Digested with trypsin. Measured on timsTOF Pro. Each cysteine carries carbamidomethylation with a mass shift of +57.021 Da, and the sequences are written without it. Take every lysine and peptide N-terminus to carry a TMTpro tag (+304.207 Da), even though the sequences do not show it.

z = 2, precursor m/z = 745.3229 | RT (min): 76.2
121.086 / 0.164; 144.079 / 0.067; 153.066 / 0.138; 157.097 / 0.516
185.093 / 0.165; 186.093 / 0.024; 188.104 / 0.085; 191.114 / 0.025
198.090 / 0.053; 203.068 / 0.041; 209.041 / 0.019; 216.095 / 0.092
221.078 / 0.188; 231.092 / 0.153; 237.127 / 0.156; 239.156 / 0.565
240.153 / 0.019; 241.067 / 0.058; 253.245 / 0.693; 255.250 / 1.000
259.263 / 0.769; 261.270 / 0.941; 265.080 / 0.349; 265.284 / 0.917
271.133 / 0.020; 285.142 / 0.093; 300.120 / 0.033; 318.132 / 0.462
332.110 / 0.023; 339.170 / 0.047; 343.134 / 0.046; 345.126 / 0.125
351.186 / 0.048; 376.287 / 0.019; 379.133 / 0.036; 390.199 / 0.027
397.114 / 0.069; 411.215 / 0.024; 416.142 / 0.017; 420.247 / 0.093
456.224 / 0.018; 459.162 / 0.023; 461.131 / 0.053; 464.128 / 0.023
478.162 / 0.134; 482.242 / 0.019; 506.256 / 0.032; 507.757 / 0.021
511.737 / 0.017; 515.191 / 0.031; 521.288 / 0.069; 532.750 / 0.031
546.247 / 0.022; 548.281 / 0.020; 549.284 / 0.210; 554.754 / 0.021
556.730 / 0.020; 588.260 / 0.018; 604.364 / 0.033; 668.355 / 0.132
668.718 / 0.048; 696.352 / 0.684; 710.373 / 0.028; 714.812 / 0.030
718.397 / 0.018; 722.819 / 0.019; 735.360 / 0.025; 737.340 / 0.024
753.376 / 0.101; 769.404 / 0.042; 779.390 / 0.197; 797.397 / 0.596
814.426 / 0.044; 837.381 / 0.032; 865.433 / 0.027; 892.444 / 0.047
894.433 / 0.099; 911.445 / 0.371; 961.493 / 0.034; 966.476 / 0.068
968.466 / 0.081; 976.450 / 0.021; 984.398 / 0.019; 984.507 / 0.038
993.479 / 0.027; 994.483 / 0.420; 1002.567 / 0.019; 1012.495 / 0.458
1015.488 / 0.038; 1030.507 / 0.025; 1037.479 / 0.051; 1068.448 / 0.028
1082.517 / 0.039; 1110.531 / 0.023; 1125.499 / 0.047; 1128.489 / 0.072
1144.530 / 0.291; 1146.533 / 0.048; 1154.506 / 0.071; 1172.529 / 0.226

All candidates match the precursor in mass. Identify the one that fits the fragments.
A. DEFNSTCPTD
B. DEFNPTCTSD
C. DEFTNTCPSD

C, i.e. DEFTNTCPSD. b and y ions matched: 3 for A, 4 for B and 10 for C.

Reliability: 99%
Interpreted peaks: y2-18 = 203.07 | y2 = 221.08 | y3-18 = 300.12 | y3 = 318.13 | CPS internal = 345.13 | b1 = 420.25 | y4 = 478.16 | a2 = 521.29 | b2 = 549.28 | a3 = 668.36 | b3 = 696.35 | a4 = 769.40 | b4-18 = 779.39 | b4 = 797.40 | b5-17 = 894.43 | b5 = 911.45 | b6-18 = 994.48 | b6 = 1012.50 | a7 = 1144.53 | b7-18 = 1154.51 | b7 = 1172.53